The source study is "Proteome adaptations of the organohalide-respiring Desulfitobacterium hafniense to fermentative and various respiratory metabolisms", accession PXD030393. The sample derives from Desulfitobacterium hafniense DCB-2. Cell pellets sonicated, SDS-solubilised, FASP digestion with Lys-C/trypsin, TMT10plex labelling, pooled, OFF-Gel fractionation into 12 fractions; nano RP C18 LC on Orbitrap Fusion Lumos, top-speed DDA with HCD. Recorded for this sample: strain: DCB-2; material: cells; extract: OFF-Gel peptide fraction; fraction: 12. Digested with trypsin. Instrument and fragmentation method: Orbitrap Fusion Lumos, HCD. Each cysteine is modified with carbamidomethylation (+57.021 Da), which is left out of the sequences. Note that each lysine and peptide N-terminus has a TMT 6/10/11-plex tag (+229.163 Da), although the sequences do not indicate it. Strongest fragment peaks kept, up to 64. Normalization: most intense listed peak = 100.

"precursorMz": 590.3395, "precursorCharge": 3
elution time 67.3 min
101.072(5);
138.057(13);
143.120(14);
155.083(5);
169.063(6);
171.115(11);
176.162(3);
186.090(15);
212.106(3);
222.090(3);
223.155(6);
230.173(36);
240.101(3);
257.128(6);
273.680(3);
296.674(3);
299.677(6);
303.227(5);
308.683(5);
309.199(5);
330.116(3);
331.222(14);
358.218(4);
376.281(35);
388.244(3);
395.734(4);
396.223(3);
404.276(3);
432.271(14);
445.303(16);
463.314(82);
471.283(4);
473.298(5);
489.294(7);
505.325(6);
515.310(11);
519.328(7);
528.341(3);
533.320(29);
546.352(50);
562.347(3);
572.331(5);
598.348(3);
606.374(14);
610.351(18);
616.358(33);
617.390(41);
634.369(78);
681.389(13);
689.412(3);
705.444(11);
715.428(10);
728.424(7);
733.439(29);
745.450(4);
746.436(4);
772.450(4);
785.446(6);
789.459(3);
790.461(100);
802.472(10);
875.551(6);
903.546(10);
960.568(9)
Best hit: TTTTVGLGQAM[+15.9949]SK, secure, 99%
Formula: C69[13C]8H135N17[15N]2O25S | Precursor mass error: +9.1 ppm | Explained intensity: 85% | Backbone bonds with an ion: 12 of 12 | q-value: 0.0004 | Protein: Formate--tetrahydrofolate ligase 1 (fhs1, Q251P8) | Protein positions: 72-84 | Order taken from the database: none
Assignments: 376.281 [y1]; 463.314 [y2]; 610.351 [y3]; 681.389 [y4]; 331.222 [b1]; 432.271 [b2]; 533.320 [b3]; 634.369 [b4]; 733.439 [b5]; 790.461 [b6]; 903.546 [b7]; 960.568 [b8]; 445.303 [y2-H2O]; 223.155 [y2-H2O++]; 546.352 [y3-CH4SO]; 296.674 [y3-H2O++]; 617.390 [y4-CH4SO]; 745.450 [y5-CH4SO]; 396.223 [y5-H2O++]; 802.472 [y6-CH4SO]; 515.310 [b3-H2O]; 616.358 [b4-H2O]; 715.428 [b5-H2O]; 772.450 [b6-H2O]; 303.227 [a1]; 404.276 [a2]; 505.325 [a3]; 606.374 [a4]; 705.444 [a5]; 875.551 [a7]; 143.120 [internal GL-CO]; 171.115 [internal GL]; 186.090 [internal GQ]; 257.128 [internal GQA]; 101.072 [immonium Q]; 230.173 [cleaved tag]